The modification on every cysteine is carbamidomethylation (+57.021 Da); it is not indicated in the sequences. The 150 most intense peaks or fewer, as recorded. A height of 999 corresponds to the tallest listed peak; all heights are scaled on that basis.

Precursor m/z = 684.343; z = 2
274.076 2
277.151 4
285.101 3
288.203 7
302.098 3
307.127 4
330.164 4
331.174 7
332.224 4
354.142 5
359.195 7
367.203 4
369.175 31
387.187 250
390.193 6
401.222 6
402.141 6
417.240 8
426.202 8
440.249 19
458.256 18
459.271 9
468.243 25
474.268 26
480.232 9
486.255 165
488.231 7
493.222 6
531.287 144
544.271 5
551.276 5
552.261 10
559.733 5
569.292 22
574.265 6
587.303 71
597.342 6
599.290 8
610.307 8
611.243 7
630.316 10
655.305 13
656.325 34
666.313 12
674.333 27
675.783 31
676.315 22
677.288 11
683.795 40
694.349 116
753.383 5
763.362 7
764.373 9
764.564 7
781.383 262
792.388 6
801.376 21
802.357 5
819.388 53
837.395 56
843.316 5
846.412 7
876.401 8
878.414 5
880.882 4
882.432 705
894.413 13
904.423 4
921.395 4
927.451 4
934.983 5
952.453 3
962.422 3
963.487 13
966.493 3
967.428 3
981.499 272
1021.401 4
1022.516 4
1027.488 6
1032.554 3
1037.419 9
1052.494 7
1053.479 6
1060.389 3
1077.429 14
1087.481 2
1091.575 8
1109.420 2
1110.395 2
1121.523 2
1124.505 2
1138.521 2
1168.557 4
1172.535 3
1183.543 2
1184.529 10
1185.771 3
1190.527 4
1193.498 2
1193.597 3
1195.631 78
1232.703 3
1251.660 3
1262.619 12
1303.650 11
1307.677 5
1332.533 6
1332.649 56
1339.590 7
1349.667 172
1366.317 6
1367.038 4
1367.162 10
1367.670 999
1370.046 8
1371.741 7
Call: GDK[+86.0368]VTSYGGELR (confidence 0.90)
Mods: hydroxyisobutyrylation on K3
Formula: C58H94N16O22
Calculated monoisotopic mass: 1366.6729 Da
Share of listed intensity explained: 80%
Backbone bonds with an ion: 8 of 11
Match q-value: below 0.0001
From protein: Basement membrane-specific heparan sulfate proteoglycan core protein (Hspg2, Q05793)
Residues: 999-1010
Neutral mass: 1366.671 Da
Order taken from the database: G1-D2, G9-E10, L11-R12
Peak assignments:
mz,ion
288.203,y2+
474.268,y4+
531.287,y5+
694.349,y6+
781.383,y7+
882.432,y8+
981.499,y9+
1195.631,y10+
387.187,b3+
486.255,b4+
587.303,b5+
674.333,b6+
837.395,b7+
894.413,b8+
963.487,y9-H2O+
369.175,b3-H2O+
468.243,b4-H2O+
569.292,b5-H2O+
656.325,b6-H2O+
819.388,b7-H2O+
876.401,b8-H2O+
359.195,a3+
1367.670,p+
330.164,int(DK[+86.0368])

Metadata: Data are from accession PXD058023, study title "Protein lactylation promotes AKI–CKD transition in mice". The sample material stems from Mus musculus. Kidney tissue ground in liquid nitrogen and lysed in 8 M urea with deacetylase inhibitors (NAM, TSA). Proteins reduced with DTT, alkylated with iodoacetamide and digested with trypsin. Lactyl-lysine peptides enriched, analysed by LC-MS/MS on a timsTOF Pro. Recorded for this sample: material: kidney. Protease: trypsin. Acquisition was done on timsTOF Pro. Processing: isotope clusters collapsed and converted to charge 1; other peaks left as measured.